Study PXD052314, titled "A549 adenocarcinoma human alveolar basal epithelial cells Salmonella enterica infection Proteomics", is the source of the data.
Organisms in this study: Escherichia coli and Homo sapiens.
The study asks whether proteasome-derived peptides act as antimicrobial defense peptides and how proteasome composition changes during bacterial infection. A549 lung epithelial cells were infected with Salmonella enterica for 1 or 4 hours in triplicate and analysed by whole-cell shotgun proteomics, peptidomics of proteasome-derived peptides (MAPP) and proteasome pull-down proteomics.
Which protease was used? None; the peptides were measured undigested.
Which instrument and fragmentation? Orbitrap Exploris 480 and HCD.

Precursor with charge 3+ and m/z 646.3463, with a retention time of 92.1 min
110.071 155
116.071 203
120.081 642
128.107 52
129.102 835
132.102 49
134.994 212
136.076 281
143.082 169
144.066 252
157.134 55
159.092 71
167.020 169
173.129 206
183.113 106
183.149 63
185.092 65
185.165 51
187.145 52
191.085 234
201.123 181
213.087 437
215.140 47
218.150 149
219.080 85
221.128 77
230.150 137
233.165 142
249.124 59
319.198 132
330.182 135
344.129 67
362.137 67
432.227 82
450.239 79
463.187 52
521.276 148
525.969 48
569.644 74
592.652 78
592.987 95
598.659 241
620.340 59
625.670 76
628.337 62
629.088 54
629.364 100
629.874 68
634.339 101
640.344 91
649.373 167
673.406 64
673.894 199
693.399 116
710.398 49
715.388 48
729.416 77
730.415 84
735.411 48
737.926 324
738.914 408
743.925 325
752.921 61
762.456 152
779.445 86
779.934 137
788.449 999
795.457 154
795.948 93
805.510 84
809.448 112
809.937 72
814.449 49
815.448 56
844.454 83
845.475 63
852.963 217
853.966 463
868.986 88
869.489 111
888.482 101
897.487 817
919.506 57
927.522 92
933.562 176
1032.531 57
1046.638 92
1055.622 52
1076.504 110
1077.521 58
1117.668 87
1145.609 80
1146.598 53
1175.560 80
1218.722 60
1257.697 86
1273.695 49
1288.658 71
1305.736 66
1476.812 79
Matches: {"[Acetyl]-TSMTQSLREVIKAMTKA": "99%"}
Modified residues: acetylation on the N-terminus; Chemical formula: C81H145N23O27S2; Calculated mass: 1936.0122 Da; Error: +2.5 ppm; Organism: Homo sapiens; Measured neutral mass: 1936.017 Da; Order not fixed by the main ion series: S6-E9, K16-A17
Interpreted peaks: 788.449 is y14^2, 897.487 is y16^2, 853.966 is y15^2, 213.087 is b2-18, 737.926 is y13^2, 144.066 is b1, 598.659 is y16^3, 116.071 is a1, 673.894 is y12^2, 201.123 is y2-17, 649.373 is y6, 762.456 is y7, 218.150 is y2, 521.276 is y5, 779.934 is y14-17^2, 319.198 is y3, 1076.504 is b9, 888.482 is y16-18^2, 640.344 is p-18^3, 779.445 is y14-18^2, 432.227 is y4-18, 450.239 is y4, 729.416 is y13-17^2, 1288.658 is b11, 344.129 is b3-18, 362.137 is b3, 463.187 is b4, 525.969 is y14^3